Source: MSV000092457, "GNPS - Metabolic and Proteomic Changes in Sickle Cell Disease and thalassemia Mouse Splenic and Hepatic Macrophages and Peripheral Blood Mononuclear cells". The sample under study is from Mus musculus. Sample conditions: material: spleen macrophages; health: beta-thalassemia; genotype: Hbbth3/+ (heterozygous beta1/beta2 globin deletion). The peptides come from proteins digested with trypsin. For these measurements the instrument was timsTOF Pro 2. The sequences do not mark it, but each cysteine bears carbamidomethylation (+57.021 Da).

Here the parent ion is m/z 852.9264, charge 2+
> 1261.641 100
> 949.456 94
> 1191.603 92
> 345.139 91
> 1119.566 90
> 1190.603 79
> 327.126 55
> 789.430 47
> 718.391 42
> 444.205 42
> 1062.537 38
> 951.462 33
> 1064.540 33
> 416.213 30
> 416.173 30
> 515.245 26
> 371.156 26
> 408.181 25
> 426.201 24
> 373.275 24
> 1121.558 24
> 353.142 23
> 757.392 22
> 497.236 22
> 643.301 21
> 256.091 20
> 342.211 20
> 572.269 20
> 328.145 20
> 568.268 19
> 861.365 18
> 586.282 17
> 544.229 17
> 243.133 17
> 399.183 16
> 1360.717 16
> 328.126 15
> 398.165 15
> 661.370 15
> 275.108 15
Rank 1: GSEAVAAGLCAGQCILK
Confidence: firm, 99%
Mods: only the fixed ones
Formula: C70H121N21O24S2
Calculated monoisotopic mass: 1703.8335 Da
Precursor error: +2.8 ppm
Explained intensity: 72%
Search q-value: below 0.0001
Protein: Phosphatidylinositol 3,4,5-trisphosphate-dependent Rac exchanger 1 protein (Prex1, Q69ZK0)
Protein positions: 732-748
Precursor neutral mass: 1703.838 Da
Stretches of unproven order: G1-A4, Q13-C14, I15-K17
Marked peaks:
> 1261.641 100 y(12)
> 949.456 94 y(8)
> 1191.603 92 y(11) iso1
> 345.139 91 b(4)
> 1119.566 90 y(10)
> 1190.603 79 y(11)
> 327.126 55 b(4)-H2O
> 789.430 47 y(7)
> 718.391 42 y(6)
> 444.205 42 b(5)
> 1062.537 38 y(9)
> 951.462 33 unknown
> 1064.540 33 unknown
> 416.213 30 a(5)
> 416.173 30 unknown
> 515.245 26 b(6)
> 371.156 26 unknown
> 408.181 25 unknown
> 426.201 24 b(5)-H2O
> 373.275 24 y(3)
> 1121.558 24 unknown
> 353.142 23 unknown
> 757.392 22 unknown
> 497.236 22 b(6)-H2O
> 643.301 21 b(8)
> 256.091 20 b(3)-H2O
> 342.211 20 unknown
> 572.269 20 unknown
> 328.145 20 unknown
> 568.268 19 b(7)-H2O
> 861.365 18 unknown
> 586.282 17 b(7)
> 544.229 17 unknown
> 243.133 17 unknown
> 399.183 16 unknown
> 1360.717 16 y(13)
> 328.126 15 unknown
> 398.165 15 unknown
> 661.370 15 y(5)
> 275.108 15 unknown